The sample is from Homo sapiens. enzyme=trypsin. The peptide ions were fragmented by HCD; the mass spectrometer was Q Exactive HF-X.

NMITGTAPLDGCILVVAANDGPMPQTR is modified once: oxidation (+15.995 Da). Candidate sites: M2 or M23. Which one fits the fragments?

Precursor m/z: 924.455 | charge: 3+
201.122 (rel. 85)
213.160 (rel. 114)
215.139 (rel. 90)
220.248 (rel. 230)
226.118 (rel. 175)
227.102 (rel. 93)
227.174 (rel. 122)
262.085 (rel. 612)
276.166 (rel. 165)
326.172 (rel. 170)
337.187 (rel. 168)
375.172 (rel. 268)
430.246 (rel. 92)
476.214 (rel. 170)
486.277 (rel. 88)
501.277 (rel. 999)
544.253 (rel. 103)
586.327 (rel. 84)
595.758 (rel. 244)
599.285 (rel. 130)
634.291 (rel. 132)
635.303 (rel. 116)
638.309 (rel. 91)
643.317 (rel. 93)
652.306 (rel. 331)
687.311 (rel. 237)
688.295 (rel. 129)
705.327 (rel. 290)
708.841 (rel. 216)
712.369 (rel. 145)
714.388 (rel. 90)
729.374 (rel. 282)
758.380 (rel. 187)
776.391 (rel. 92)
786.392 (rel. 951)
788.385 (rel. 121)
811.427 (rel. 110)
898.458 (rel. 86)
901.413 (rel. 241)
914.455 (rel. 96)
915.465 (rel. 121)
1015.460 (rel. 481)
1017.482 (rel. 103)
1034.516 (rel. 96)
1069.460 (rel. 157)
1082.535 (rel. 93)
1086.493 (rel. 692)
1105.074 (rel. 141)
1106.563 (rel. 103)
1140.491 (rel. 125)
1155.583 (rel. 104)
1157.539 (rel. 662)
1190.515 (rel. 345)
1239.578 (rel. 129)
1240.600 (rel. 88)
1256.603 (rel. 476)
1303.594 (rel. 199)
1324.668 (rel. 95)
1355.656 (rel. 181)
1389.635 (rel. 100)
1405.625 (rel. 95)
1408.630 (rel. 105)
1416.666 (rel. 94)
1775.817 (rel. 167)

site: M2 | peptide: NM[+15.9949]ITGTAPLDGCILVVAANDGPMPQTR. b2 at 262.085, y10 at 1086.493 and y11 at 1157.539 can be matched with the modification on M2, but not with it on M23.

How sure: high, 99%
Assignments: y2 +TR at 276.166, y4 +PQ at 501.277, y6 +PM at 729.374, y7 +G at 786.392, y8 +D at 901.413, y9 +N at 1015.460, y10 +A at 1086.493, y11 +A at 1157.539, y12 +V at 1256.603, y13 +V at 1355.656, b2 +NM[+15.9949] at 262.085, b3 +I at 375.172, b4 +T at 476.214, b6 +GT at 634.291, b7 +A at 705.327, b9 +PL at 915.465, b12 +DGC at 1190.515, b13 +I at 1303.594, b14 +L at 1416.666, y10-NH3 at 1069.460, y11-NH3 at 1140.491, y12-NH3 at 1239.578, b7-H2O at 687.311, b7-NH3 at 688.295, internal LV at 213.160, internal IT at 215.139, internal PQ at 226.118, internal IL at 227.174, internal PLD at 326.172, internal PLDGCI at 599.285